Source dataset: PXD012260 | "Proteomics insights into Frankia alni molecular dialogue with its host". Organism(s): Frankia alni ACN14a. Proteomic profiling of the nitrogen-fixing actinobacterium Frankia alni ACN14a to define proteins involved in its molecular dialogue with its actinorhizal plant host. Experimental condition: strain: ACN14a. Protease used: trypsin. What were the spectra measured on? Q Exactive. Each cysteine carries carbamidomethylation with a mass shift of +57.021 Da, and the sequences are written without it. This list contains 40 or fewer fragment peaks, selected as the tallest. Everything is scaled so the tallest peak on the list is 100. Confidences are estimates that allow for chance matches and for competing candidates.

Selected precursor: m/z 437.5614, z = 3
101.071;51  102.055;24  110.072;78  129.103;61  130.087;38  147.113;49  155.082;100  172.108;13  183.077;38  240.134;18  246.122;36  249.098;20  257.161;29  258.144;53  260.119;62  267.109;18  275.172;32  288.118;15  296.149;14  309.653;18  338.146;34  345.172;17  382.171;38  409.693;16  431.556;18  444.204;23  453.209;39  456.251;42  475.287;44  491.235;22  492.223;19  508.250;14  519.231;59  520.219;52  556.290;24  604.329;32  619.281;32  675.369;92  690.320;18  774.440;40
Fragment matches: 147.113: y1 | 275.172: y2 | 475.287: y4 | 604.329: y5 | 675.369: y6 | 774.440: y7 | 456.251: y8^2+ | 556.290: y10^2+ | 129.103: y1-H2O | 130.087: y1-NH3 | 257.161: y2-H2O | 258.144: y2-NH3 | 183.077: b2-NH3 | 382.171: b4-H2O | 519.231: b5-H2O | 520.219: b5-NH3 | 260.119: b5-H2O^2+ | 619.281: b6-NH3 | 309.653: b6-H2O^2+ | 690.320: b7-NH3 | 345.172: b7-H2O^2+ | 409.693: b8-H2O^2+ | 453.209: b9-H2O^2+ | 101.071: a1 | 172.108: a2 | 431.556: precursor-H2O^3+ | 249.098: EH-H2O internal | 267.109: EH internal | 288.118: AES internal | 338.146: AEH internal | 102.055: immonium E | 110.072: immonium H
Peptide: QAAEHVAESLQK (confident)
Modified residues: none; Elemental formula: C55H91N17O20; Error: -0.2 ppm; Share of listed intensity explained: 83%; Backbone bonds with an ion: 8 of 11; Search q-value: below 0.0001; Protein match: Single-stranded DNA-binding protein (ssb, Q0RAR5); Order taken from the database: Q1-A2, A3-E4, S9-L10